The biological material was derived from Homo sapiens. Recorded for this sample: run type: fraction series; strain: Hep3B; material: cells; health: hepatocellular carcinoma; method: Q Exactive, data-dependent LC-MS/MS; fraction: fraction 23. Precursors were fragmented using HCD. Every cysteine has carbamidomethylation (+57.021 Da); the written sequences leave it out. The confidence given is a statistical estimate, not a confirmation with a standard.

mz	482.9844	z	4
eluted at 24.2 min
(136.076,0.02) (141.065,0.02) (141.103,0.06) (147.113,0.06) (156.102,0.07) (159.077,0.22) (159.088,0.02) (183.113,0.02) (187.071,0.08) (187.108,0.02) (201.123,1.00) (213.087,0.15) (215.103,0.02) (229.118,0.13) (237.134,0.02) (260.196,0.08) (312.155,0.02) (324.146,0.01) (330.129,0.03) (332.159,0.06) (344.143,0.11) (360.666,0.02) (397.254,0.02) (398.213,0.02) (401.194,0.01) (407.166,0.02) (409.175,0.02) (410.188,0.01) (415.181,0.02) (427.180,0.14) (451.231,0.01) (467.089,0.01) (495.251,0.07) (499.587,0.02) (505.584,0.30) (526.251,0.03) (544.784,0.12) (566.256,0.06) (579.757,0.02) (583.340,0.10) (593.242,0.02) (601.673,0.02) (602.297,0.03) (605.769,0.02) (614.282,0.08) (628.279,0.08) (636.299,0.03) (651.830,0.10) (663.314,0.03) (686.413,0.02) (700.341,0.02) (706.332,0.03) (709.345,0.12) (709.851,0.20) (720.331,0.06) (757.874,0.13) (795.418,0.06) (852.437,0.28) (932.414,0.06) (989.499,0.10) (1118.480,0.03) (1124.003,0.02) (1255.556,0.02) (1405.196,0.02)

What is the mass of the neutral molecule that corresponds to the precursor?
Computed: 1927.908 Da. Method: (m/z − 1.00728) × 4.

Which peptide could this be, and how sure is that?
* DIN[+0.9840]APDVDVHGPDWHLK	99%

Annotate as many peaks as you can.
201.12 -> a2+, 505.58 -> y13+++, 852.44 -> y7+, 159.08 -> internal N[+0.9840]A-CO, 709.85 -> y12++ iso1, 213.09 -> internal PD, 427.18 -> internal PDVD, 229.12 -> b2+, 757.87 -> y13++, 709.35 -> y12++, 544.78 -> y9++, 344.14 -> b3+, 583.34 -> y4+, 989.50 -> y8+, 651.83 -> y11++, 260.20 -> y2+, 187.07 -> internal N[+0.9840]A, 495.25 -> y8++, 147.11 -> y1+, 795.42 -> y6+, 526.25 -> internal PDVDV, 330.13 -> internal DVD, 602.30 -> y10++, 663.31 -> internal PDVDVH, 187.11 -> internal DV-CO, 397.25 -> y3+, 407.17 -> internal HGPD, 215.10 -> internal DV, 700.34 -> y12-H2O++, 312.16 -> internal PDV, 415.18 -> b4+, 398.21 -> y6++, 237.13 -> internal VH, 451.23 -> internal VDVH, 324.15 -> internal WH

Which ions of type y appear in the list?
y1, y2, y3, y4, y6, y7, y8, y9, y10, y11, y12 and y13.

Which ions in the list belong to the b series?
b2, b3 and b4.